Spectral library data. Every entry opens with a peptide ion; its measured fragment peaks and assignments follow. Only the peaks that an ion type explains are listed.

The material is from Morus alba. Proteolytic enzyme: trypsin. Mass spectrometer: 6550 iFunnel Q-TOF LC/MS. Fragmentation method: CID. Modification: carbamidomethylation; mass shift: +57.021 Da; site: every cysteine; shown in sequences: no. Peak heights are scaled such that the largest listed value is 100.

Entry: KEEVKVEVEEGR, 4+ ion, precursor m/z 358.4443
72.080;100 V immonium,73.084;8 V immonium+i,84.043;25 E-H2O immonium,84.079;11 K-NH3 immonium,102.054;72 E immonium
158.093;4 y1-NH3,172.088;6 y3-H2O^2,232.139;19 y2,236.612;5 y4-H2O^2,240.134;5 b2-H2O
343.170;13 y3-H2O,361.179;39 y3,387.182;3 b3,421.734;7 b7^2,468.238;4 b4-H2O
471.262;11 b8^2,472.212;15 y4-H2O,486.253;9 b4,490.220;6 y4
How sure: 99%